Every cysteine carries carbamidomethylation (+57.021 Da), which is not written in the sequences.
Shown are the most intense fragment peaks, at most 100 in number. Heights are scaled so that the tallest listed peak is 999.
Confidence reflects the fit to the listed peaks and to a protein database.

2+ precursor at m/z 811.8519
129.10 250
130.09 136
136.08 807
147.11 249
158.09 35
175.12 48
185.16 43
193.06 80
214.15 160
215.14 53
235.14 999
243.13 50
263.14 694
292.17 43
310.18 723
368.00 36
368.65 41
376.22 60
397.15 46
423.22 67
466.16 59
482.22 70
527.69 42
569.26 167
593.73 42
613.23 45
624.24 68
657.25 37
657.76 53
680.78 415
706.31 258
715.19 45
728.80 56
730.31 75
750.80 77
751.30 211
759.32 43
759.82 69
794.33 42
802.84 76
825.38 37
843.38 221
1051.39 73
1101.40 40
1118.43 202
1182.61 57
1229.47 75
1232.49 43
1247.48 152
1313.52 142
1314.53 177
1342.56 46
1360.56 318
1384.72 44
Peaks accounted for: 147.11 = y1 +K; 310.18 = y2 +Y; 482.22 = y4 +GD; 569.26 = y5 +S; 706.31 = y6 +H; 843.38 = y7 +H; 1118.43 = y9 +CD; 1247.48 = y10 +E; 624.24 = y10++; 1360.56 = y11 +L; 680.78 = y11++; 730.31 = y12++ +V; 263.14 = b2 +YV; 376.22 = b3 +L; 1313.52 = b11; 129.10 = y1-H2O; 130.09 = y1-NH3; 292.17 = y2-H2O; 1101.40 = y9-NH3; 1229.47 = y10-H2O; 1342.56 = y11-H2O; 235.14 = a2; 802.84 = precursor-H2O++; 215.14 = LE-CO internal; 243.13 = LE internal; 136.08 = immonium Y; 1314.53 = b11 M+1
Call: YVLECDHHSGDYK
Assignment confidence: 99%
Mods: only the fixed ones
Chemical formula: C70H99N19O24S
Share of listed intensity explained: 80%
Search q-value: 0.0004
Protein match: Beta-crystallin A4 (CRYBA4, P53673)
Precursor neutral mass: 1621.689 Da
Peptide ends: one end was not made by the enzyme
Residues the ladder does not order: C5-D6, G10-D11

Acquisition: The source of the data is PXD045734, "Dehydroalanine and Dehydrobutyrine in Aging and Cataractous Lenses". Sample origin: Homo sapiens. Lens regions homogenized and split into water-soluble, urea-soluble and urea-insoluble fractions; reduced, alkylated, trypsin-digested, STAGE-tip cleaned; nanoLC C18 90-min gradient, Q Exactive Plus, data-dependent HCD MS/MS. Experimental condition: material: lens fiber cells; extract: urea-insoluble fraction; lens region: inner nucleus. Proteins were subjected to digestion with trypsin. Ion dissociation was performed by HCD.